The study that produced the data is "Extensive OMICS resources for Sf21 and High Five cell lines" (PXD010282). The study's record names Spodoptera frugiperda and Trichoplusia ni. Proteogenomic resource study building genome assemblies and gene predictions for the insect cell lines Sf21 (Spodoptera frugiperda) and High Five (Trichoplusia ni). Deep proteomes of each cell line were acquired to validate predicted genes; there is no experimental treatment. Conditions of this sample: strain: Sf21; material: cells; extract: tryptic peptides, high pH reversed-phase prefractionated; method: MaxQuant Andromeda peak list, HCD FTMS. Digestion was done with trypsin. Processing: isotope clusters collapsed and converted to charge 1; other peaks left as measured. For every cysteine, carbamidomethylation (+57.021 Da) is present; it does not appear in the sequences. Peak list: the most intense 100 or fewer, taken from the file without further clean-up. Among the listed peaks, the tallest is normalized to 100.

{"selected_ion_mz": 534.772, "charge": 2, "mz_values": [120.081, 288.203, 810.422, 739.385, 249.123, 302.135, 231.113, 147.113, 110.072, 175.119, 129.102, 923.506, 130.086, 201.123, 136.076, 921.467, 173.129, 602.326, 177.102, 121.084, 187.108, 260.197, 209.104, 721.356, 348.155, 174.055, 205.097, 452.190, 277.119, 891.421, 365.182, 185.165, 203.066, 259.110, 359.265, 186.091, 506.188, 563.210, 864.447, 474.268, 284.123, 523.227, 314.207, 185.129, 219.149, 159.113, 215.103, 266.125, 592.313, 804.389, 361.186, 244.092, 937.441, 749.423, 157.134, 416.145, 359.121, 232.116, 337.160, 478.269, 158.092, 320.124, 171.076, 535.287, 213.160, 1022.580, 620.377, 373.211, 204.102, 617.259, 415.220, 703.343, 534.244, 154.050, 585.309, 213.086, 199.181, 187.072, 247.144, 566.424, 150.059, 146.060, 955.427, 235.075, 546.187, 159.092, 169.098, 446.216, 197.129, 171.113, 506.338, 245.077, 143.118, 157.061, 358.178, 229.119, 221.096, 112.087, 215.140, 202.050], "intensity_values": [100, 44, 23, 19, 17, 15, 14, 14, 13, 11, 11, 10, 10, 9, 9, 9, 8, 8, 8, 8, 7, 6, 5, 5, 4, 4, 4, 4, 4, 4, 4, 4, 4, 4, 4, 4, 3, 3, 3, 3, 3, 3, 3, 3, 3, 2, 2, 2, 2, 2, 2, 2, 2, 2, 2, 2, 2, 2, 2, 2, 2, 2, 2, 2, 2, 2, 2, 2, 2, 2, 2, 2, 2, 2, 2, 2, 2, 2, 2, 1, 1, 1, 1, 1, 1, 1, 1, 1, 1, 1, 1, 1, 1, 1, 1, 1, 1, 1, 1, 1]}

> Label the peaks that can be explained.
147.113 = y1 | 260.197 = y2 | 359.265 = y3 | 506.338 = y4 | 620.377 = y5 | 749.423 = y6 | 864.447 = y7 | 921.467 = y8 | 205.097 = b2 | 320.124 = b3 | 563.210 = b5 | 129.102 = y1-H2O | 130.086 = y1-NH3 | 546.187 = b5-NH3 | 177.102 = a2 | 359.121 = int DEN | 361.186 = int NFV | 474.268 = int NFVL | 506.188 = int DENF | 120.081 = immonium F | 121.084 = immonium F iso1

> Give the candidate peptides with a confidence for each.
1) FGDENFVLK | 0.99

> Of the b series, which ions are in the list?
b2, b3 and b5.

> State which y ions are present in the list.
y1, y2, y3, y4, y5, y6, y7 and y8.